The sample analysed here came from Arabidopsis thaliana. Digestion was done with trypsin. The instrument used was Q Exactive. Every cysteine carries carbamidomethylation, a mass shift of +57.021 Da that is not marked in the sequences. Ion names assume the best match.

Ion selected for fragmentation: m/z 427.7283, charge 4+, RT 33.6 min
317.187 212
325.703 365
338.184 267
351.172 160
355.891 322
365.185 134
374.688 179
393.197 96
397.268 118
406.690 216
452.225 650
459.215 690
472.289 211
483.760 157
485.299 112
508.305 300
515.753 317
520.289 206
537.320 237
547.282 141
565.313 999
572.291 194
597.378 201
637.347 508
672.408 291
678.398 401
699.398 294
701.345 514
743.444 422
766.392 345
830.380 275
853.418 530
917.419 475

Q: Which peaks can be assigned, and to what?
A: 572.29 [y4], 701.35 [y5 +E], 351.17 [y5++], 830.38 [y6 +E], 917.42 [y7 +S], 459.22 [y7++], 515.75 [y8++ +L], 338.18 [b3 +SLH], 452.23 [b4 +N], 565.31 [b5 +L], 678.40 [b6 +L], 508.31 [y4-CH4SO], 637.35 [y5-CH4SO], 766.39 [y6-CH4SO], 406.69 [y6-H2O++], 853.42 [y7-CH4SO], 537.32 [a5]

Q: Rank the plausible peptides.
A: SLHNLLLSEEM(+15.99)IHR (confidence 99%)

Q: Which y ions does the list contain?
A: y4, y5, y6, y7 and y8.